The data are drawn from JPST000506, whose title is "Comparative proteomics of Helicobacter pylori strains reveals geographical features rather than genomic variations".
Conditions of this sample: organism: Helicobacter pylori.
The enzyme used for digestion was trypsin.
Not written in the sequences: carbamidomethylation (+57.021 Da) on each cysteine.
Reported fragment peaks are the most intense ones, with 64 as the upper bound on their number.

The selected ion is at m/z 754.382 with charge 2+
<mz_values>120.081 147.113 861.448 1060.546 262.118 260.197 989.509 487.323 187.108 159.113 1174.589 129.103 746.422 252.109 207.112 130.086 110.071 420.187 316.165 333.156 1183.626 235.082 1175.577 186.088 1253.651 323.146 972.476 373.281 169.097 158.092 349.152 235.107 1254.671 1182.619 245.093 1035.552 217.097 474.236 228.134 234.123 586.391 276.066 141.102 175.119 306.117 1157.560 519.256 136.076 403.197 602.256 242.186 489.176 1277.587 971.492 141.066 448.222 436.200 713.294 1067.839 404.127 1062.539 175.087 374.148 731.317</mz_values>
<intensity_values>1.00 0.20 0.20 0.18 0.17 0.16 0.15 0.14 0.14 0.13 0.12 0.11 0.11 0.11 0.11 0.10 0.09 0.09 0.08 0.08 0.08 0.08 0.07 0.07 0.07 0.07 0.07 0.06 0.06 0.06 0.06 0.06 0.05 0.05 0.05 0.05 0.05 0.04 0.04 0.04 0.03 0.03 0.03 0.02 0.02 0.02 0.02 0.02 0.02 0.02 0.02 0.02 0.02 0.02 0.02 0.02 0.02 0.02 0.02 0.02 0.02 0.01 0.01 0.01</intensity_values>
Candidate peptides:
  VSFNAQDCVNILK (99%)
Modified residues: only the fixed ones
Formula: C65H106N18O21S
Theoretical neutral mass: 1506.7501 Da
Bond coverage: 11 of 12
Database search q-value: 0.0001
Protein match: ATP synthase subunit b (atpF, P56086)
Position in protein: 156-168
Protein's organism: Helicobacter pylori
Observed mass: 1506.749 Da
Order not fixed by the main ion series: V1-S2
Matched peaks:
- 120.081: imm F
- 129.103: y1-H2O
- 130.086: y1-NH3
- 147.113: y1
- 158.092: NA-CO internal
- 159.113: a2
- 169.097: b2-H2O
- 186.088: NA internal
- 187.108: b2
- 207.112: SF-CO internal
- 217.097: SF-H2O internal
- 228.134: NI internal
- 234.123: FN-CO internal
- 235.107: SF internal
- 242.186: y2-H2O
- 260.197: y2
- 262.118: FN internal
- 276.066: DC internal
- 316.165: b3-H2O
- 333.156: FNA internal
- 349.152: SFN internal
- 373.281: y3
- 374.148: CVN internal
- 420.187: SFNA internal
- 448.222: b4
- 487.323: y4
- 489.176: DCVN internal
- 519.256: b5
- 586.391: y5
- 746.422: y6
- 861.448: y7
- 971.492: y8-H2O
- 972.476: y8-NH3
- 989.509: y8
- 1060.546: y9
- 1157.560: y10-NH3
- 1174.589: y10